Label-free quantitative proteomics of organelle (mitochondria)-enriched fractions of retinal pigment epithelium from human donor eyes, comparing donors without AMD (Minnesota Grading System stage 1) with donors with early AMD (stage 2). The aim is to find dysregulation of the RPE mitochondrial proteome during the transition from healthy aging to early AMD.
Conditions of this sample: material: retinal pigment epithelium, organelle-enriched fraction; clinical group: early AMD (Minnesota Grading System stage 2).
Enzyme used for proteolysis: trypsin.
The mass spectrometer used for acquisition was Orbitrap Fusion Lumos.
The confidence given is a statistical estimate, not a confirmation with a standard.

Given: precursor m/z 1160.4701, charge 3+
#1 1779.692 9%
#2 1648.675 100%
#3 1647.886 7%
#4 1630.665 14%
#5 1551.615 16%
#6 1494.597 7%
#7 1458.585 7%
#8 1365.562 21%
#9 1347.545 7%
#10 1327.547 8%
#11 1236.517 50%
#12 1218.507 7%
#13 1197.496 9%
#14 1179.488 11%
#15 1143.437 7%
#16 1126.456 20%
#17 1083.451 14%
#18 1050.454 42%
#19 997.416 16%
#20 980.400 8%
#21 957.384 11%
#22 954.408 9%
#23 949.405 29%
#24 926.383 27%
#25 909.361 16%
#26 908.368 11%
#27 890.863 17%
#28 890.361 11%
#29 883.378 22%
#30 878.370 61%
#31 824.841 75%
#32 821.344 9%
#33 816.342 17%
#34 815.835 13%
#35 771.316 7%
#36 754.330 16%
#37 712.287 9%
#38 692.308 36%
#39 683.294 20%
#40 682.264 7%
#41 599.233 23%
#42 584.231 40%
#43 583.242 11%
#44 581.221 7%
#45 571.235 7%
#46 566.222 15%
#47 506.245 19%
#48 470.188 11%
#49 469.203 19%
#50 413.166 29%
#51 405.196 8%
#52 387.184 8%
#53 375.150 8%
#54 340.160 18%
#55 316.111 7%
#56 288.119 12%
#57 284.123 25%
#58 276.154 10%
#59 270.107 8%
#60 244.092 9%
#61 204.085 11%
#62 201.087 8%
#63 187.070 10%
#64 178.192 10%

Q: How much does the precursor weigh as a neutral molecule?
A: With 1.00728 as the proton mass, (m/z − 1.00728) × 3 = 3478.388 Da.

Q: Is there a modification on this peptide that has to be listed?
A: No, nothing to report.

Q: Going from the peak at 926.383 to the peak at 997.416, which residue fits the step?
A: They sit 71.033 apart, and that matches alanine (A) (residue mass 71.037).

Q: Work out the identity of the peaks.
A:
m/z 187.070: GE internal
m/z 201.087: AE internal
m/z 244.092: b2
m/z 270.107: AES-18 internal
m/z 276.154: y2
m/z 284.123: PGE internal
m/z 288.119: AES internal
m/z 316.111: GEE internal
m/z 340.160: PGGQ internal
m/z 375.150: ESTG internal
m/z 387.184: y3-18
m/z 405.196: y3
m/z 413.166: PGEE internal
m/z 469.203: PGGQE internal
m/z 470.188: PGEEG internal
m/z 506.245: y4
m/z 566.222: b6-17
m/z 583.242: b6
m/z 584.231: PGGQED internal
m/z 692.308: y6
m/z 712.287: b7
m/z 815.835: y16-18^2
m/z 816.342: y16-18^2 iso1
m/z 821.344: y7
m/z 824.841: y16^2
m/z 878.370: y8
m/z 890.361: y17^2
m/z 890.863: y17^2 iso1
m/z 908.368: b9-18
m/z 909.361: b9-17
m/z 926.383: b9
m/z 949.405: y9
m/z 980.400: b10-17
m/z 997.416: b10
m/z 1050.454: y10
m/z 1126.456: b11
m/z 1179.488: y11
m/z 1197.496: b12
m/z 1218.507: y12-18
m/z 1236.517: y12
m/z 1347.545: y13-18
m/z 1365.562: y13
m/z 1494.597: y14
m/z 1551.615: y15
m/z 1630.665: y16-18
m/z 1648.675: y16

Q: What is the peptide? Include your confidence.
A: {"ENPGGQEDVAEAESTGEMPGEEGETAGEGETEEK": "high, 99%"}